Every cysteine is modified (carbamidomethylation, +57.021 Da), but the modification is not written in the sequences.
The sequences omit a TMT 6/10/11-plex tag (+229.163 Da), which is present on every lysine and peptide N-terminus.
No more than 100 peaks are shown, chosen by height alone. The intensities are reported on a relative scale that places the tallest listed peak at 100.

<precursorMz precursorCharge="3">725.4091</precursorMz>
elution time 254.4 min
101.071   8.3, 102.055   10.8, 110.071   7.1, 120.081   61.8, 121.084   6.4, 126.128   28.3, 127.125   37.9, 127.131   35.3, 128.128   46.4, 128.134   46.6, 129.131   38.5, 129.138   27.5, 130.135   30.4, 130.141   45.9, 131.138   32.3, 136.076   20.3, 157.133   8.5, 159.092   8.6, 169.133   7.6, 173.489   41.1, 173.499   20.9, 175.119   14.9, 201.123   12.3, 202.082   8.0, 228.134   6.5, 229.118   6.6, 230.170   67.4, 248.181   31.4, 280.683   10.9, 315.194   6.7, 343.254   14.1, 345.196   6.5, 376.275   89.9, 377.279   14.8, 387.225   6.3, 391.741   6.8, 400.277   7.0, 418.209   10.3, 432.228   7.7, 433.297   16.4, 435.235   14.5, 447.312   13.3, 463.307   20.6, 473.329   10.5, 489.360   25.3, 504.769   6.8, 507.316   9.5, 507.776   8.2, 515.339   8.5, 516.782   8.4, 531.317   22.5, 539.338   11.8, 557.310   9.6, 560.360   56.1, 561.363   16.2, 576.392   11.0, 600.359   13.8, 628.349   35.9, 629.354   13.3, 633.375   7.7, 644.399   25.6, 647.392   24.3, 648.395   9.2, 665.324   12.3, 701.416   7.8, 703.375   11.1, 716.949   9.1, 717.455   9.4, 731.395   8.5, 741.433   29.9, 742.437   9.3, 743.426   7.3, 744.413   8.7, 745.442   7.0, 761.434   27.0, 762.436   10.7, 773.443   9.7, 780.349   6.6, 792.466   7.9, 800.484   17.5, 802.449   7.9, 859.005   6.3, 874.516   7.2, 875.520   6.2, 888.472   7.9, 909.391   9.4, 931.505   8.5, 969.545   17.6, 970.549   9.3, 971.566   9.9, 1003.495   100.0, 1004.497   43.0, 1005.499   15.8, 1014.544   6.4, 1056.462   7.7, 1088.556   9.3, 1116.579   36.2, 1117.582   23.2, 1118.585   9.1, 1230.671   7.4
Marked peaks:
376.275	y1 +K
463.307	y2 +S
560.360	y3 +P
280.683	y3^2
647.392	y4 +S
761.434	y5 +N
874.516	y6 +L
343.254	b1 +L
400.277	b2 +G
531.317	b3 +M
644.399	b4 +L
773.443	b5 +E
888.472	b6 +D
1003.495	b7 +D
1116.579	b8 +L
315.194	y4-18^2
743.426	y5-18
744.413	y5-17
102.055	Imm-E
230.170	tag ion
126.128	reporter ion
127.125	reporter ion
127.131	reporter ion
128.128	reporter ion
128.134	reporter ion
129.131	reporter ion
129.138	reporter ion
130.135	reporter ion
130.141	reporter ion
131.138	reporter ion
377.279	y1 M+1
561.363	y3 M+1
648.395	y4 M+1
762.436	y5 M+1
875.520	y6 M+1
1004.497	b7 M+1
1005.499	b7 M+2
1117.582	b8 M+1
1118.585	b8 M+2
Peptide: LGMLEDDLLALNSPSK, 0.99
Chemical formula: C90[13C]8H166N20[15N]2O30S
Monoisotopic mass: 2173.2070 Da
Precursor mass error: -0.7 ppm
Backbone bonds with an ion: 14 of 15
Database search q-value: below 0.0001
Neutral mass: 2173.205 Da
Order not fixed by the main ion series: L9-A10

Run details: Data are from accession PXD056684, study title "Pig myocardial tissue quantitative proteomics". Origin (species): Sus scrofa domesticus. Conditions of this sample: strain: Large White; material: myocardial tissue. Digestion protease: trypsin. These are HCD spectra acquired on Orbitrap Fusion.